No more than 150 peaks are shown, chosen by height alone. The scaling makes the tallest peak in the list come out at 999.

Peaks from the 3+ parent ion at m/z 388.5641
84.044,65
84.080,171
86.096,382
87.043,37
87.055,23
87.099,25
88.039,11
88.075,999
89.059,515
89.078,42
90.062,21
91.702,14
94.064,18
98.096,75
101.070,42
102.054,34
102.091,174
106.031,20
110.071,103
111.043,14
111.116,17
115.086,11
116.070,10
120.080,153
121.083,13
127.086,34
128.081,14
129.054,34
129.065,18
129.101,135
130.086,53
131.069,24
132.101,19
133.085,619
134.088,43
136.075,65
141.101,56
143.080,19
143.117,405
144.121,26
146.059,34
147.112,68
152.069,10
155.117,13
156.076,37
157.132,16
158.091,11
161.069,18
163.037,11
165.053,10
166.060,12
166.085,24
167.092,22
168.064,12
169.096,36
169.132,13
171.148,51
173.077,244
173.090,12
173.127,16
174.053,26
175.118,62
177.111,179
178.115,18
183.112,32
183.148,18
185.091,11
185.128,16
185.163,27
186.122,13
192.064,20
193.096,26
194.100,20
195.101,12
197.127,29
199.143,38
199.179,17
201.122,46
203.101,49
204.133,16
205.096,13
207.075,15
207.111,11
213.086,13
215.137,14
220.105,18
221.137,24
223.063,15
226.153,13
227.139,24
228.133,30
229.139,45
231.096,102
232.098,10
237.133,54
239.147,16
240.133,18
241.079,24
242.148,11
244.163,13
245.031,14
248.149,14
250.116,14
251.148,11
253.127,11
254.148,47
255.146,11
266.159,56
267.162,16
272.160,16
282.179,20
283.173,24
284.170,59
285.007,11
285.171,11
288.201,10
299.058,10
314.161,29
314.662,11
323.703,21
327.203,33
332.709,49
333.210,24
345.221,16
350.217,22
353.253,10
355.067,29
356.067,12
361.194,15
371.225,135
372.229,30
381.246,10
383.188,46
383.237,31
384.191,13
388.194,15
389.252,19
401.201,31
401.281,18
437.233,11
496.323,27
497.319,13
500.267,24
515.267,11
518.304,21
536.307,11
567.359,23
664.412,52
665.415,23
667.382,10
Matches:
1. (cam)-LTEVPALVHK (favoured, 70%)
2. other (outside chance, 30%)
Neutral mass: 1162.670 Da
Identified fragments: y1 (147.112), y2 (284.170), y3 (383.237), y4 (496.323), y5 (567.359), y6 (664.412), y6++ (332.709), b2 (272.160), b3 (401.201), b4 (500.267), y1-H2O (129.101), y1-NH3 (130.086), y2-H2O (266.159), b2-H2O (254.148), b3-H2O (383.188), a1 (143.117), a2 (244.163), internal PAL (282.179), internal LVH (350.217), internal VPAL (381.246), internal PALVH (518.304), imm(E-H2O) (84.044), imm(K-NH3) (84.080), imm(L/I) (86.096), imm(E) (102.054), imm(H) (110.071), imm(L/I) isotope (87.099), a1 isotope (144.121), y2-H2O isotope (267.162), y2 isotope (285.171), y6++ isotope (333.210), b3-H2O isotope (384.191), y6 isotope (665.415)

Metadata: Proteins were subjected to digestion with trypsin. The fragmentation method was HCD.